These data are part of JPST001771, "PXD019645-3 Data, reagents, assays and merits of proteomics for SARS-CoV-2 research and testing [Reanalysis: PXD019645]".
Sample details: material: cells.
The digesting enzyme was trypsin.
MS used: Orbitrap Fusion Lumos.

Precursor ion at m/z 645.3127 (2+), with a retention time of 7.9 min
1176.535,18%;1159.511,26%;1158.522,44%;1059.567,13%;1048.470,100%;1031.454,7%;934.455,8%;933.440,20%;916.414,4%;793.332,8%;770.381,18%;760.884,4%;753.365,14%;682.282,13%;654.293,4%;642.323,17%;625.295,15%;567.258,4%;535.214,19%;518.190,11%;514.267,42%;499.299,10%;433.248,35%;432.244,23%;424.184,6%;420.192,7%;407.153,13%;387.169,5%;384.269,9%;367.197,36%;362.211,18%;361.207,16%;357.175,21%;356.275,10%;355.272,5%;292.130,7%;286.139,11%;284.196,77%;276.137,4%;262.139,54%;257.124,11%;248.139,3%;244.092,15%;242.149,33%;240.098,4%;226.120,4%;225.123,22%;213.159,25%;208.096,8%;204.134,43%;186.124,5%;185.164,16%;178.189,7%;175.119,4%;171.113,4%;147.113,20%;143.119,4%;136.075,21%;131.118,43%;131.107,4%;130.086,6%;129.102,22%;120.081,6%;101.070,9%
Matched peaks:
y1	147.113
y2	204.134
y3	367.197
y4	514.267
y5	642.323
y6	770.381
y7	933.440
y8	1048.470
y9	1176.535
b2	242.149
b3	357.175
y1-H2O	129.102
y1-NH3	130.086
y2-H2O	186.124
y5-NH3	625.295
y7-NH3	916.414
y8-NH3	1031.454
y9-H2O	1158.522
y9-NH3	1159.511
b2-NH3	225.123
int. QD	244.092
int. QQ	257.124
int. YQ	292.130
int. QDY	407.153
int. QDYQ	535.214
int. YQQF	567.258
imm. Q	101.070
imm. F	120.081
imm. Y	136.075
ID: IQDYQQFYGK
Reliability: confident
Elemental formula: C60H84N14O18
Calculated monoisotopic mass: 1288.6088 Da
Error: +1.6 ppm
Matched intensity: 56%
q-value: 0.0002
Residues the ladder does not order: none